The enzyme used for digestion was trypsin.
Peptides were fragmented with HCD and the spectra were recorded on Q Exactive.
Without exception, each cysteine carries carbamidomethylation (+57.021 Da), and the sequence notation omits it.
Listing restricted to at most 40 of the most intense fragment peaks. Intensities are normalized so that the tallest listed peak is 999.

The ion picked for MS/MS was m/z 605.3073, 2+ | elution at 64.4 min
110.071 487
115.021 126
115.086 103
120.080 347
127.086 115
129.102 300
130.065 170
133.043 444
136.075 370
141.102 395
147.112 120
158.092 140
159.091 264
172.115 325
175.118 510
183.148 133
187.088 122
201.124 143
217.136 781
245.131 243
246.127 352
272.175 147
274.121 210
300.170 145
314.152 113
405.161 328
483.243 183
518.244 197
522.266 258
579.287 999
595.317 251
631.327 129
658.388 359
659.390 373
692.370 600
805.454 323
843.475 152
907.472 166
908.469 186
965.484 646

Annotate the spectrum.
133.043 is Imm-C(cam); 136.075 is Imm-Y; 158.092 is y1-NH3; 175.118 is y1; 217.136 is a2; 245.131 is b2; 246.127 is internal IC-CO; 274.121 is internal IC; 405.161 is b3; 483.243 is y8²⁺; 518.244 is b4; 522.266 is y4; 579.287 is y5; 631.327 is b5; 692.370 is y6; 805.454 is y7; 965.484 is y8

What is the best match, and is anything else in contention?
MICLLGPSYR
Assignment confidence: firm, 99%

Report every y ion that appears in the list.
y1, y4, y5, y6, y7 and y8.

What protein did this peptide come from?
Bromodomain-containing protein 7 (BRD7, Q9NPI1), residues 572 to 581.

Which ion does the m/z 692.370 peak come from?
Assignment for m/z 692.370: y6, i.e. the last 6 residues (LGPSYR), charge 1+.

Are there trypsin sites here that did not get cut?
None present.